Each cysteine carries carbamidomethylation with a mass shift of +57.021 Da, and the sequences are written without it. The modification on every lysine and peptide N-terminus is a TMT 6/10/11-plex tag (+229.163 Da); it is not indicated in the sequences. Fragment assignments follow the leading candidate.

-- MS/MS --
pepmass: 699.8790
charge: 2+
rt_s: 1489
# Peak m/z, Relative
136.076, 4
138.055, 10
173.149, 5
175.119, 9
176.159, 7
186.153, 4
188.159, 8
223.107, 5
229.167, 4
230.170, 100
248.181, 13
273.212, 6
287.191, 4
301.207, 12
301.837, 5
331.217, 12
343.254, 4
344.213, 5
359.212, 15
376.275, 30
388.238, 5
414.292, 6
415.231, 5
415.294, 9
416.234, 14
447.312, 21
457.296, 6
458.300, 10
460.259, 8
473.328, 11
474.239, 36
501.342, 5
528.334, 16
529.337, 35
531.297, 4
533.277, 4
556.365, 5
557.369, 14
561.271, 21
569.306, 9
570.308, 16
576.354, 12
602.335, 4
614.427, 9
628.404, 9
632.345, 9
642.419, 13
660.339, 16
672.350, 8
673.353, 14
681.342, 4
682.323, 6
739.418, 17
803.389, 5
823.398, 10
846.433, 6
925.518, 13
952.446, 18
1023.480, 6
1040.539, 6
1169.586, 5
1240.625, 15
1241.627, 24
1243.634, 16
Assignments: y1 +K = 376.275, y2 +A = 447.312, y3 +E = 576.354, y4 +Y = 739.418, y6 +SV = 925.518, y7 +D = 1040.539, b1 +E = 359.212, b2 +D = 474.239, b3 +S = 561.271, b4 +V = 660.339, b5 +Y = 823.398, b6 +E = 952.446, b7 +A = 1023.480, a1 = 331.217, a3 = 533.277, a4 = 632.345, Imm-Y = 136.076, cleaved tag = 230.170
ID: EDSVYEAK
How sure: high, 99%
Alternative assignments: none found
Mods: only the fixed ones | Chemical formula: C56[13C]8H101N11[15N]2O21 | Theoretical neutral mass: 1397.7444 Da | Precursor error: -0.7 ppm | Share of listed intensity explained: 46% | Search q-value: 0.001 | Order not fixed by the main ion series: none

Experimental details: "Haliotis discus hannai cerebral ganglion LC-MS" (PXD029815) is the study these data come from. The material is from Haliotis discus hannai. Experimental condition: run type: fraction series; material: cerebral ganglion; time of day: 00:00 (group D) and 12:00 (group L) mixed in TMT set. The enzyme used for digestion was trypsin. Setup: LTQ FT, HCD.